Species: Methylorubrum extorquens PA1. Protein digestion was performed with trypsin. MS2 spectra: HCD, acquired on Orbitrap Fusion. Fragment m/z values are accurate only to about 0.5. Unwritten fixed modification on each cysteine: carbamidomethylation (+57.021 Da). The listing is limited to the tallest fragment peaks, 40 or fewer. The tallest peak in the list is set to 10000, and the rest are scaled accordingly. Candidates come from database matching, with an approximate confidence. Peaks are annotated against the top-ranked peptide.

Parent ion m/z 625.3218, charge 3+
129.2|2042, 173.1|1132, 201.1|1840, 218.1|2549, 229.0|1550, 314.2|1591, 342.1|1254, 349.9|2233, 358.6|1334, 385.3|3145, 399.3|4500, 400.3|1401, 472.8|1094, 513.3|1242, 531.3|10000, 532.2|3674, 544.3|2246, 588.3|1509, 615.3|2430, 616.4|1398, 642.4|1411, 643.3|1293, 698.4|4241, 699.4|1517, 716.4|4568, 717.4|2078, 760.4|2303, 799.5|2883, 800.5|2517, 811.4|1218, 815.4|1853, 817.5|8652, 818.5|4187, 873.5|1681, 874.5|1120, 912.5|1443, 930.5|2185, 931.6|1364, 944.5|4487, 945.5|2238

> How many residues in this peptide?
Residues: 19.

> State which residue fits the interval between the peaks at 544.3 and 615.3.
Taking the difference yields 71.0, in agreement with alanine (A), residue mass 71.0.

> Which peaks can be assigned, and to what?
| m/z | ion |
|---|---|
| 218.1 | y2 +AK |
| 531.3 | y5 +PTD |
| 760.4 | y7 +TQ |
| 817.5 | y8 +G |
| 930.5 | y9 +L |
| 544.3 | b6 |
| 615.3 | b7 +A |
| 716.4 | b8 +T |
| 358.6 | b8^2 |
| 815.4 | b9 +V |
| 944.5 | b10 +E |
| 472.8 | b10^2 |
| 129.2 | y1-18 |
| 201.1 | y2-17 |
| 513.3 | y5-18 |
| 642.4 | y6-17 |
| 799.5 | y8-18 |
| 912.5 | y9-18 |
| 698.4 | b8-18 |
| 399.3 | b9-18^2 |
| 532.2 | y5 M+1 |
| 699.4 | b8-18 M+1 |
| 717.4 | b8 M+1 |
| 818.5 | y8 M+1 |
| 931.6 | y9 M+1 |
| 945.5 | b10 M+1 |

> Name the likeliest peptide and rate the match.
GGKSDVATVELGTQPTDAK
Confidence in the match: near certain, 99%
Also possible: none found